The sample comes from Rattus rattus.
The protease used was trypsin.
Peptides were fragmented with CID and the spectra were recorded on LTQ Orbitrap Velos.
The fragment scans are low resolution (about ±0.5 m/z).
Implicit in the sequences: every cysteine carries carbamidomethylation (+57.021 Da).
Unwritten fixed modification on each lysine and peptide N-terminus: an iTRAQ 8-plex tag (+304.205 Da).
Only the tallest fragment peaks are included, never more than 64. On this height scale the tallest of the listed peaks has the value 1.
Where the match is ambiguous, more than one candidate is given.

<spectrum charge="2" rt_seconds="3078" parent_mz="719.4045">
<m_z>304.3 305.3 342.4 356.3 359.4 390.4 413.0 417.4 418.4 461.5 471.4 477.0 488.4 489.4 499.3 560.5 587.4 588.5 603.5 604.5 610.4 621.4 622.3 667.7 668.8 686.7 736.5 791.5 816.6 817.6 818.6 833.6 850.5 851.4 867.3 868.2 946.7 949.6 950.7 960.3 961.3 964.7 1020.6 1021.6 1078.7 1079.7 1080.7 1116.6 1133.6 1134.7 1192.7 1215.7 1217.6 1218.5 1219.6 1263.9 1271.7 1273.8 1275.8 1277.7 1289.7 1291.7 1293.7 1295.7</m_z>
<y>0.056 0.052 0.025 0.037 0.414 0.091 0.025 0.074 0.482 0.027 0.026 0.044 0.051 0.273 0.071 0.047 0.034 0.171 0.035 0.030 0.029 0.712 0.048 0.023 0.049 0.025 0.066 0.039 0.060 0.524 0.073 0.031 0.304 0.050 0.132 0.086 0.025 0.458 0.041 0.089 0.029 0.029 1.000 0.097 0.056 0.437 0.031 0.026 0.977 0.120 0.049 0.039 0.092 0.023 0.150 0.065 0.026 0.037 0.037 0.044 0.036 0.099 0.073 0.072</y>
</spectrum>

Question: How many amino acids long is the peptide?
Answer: Length: 10 residues.

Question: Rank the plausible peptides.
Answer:
* LAVNDFDLAR, 99%

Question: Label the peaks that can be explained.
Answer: 342.4: y3-NH3; 359.4: y3; 390.4: a1; 418.4: b1; 461.5: a2; 471.4: b2-H2O; 489.4: b2; 560.5: a3; 588.5: b3; 603.5: y5-H2O; 621.4: y5; 622.3: y5 13C; 736.5: y6; 817.6: b5; 818.6: b5 13C; 850.5: y7; 851.4: y7 13C; 946.7: b6-H2O; 949.6: y8; 950.7: y8 13C; 964.7: b6; 1020.6: y9; 1021.6: y9 13C; 1079.7: b7; 1080.7: b7 13C; 1192.7: b8; 1263.9: b9